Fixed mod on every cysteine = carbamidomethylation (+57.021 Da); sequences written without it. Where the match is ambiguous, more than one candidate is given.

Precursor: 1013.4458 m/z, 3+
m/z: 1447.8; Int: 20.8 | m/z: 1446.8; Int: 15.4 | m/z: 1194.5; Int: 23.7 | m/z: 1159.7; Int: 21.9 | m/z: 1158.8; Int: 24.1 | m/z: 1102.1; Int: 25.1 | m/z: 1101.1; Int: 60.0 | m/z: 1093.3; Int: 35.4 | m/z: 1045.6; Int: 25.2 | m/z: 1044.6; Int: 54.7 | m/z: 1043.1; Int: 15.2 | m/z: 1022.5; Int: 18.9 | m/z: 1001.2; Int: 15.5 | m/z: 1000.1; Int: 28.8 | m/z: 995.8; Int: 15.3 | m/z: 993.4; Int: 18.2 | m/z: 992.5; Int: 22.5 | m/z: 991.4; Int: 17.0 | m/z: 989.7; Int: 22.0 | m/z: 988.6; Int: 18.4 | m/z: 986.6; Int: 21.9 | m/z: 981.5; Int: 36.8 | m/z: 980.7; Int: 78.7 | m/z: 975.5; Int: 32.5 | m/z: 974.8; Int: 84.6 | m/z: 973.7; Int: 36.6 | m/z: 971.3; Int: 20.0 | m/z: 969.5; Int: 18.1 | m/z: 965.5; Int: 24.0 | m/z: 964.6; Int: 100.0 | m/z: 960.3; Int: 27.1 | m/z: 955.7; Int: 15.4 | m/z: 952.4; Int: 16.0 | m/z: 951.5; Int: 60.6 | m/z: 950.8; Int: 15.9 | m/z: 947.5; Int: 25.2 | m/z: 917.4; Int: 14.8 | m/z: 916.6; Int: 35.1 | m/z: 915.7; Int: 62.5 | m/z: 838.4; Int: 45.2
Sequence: KSEPSS(ph)PDHGSSAIEQDLAALDAEM(ox)TQK
Probability correct: 40%
Also possible: KSEPSSPDHGSS(ph)AIEQDLAALDAEM(ox)TQK, probability 15%; KSEPSSPDHGS(ph)SAIEQDLAALDAEM(ox)TQK, probability 15%; KSEPS(ph)SPDHGSSAIEQDLAALDAEM(ox)TQK, probability 10%
Too few site-determining ions to place the modification firmly.
What each peak is (first sequence):
* 980.7 = precursor-H3PO4+++
* 951.5 = y8
* 1101.1 = b21++
* 1044.6 = b20++
* 838.4 = y7
* 973.7 = b18++
* 1093.3 = y10
* 1000.1 = b19-H2O++
* 947.5 = b9-H3PO4
* 1158.8 = b22++
* 1194.5 = b23++
* 1022.5 = y9
* 952.4 = y8 iso1
* 1446.8 = b27++ or y27-H2O++
* 995.8 = b20-H3PO4++

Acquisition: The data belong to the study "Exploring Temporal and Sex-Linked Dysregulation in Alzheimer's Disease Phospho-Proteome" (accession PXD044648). The sample was taken from Mus musculus. Recorded for this sample: material: hippocampus; time: 9 months of age; extract: TiO2-enriched phosphopeptides. The digestion used trypsin. Measured on LTQ Orbitrap Elite (CID). The fragment scans are low resolution (about ±0.5 m/z).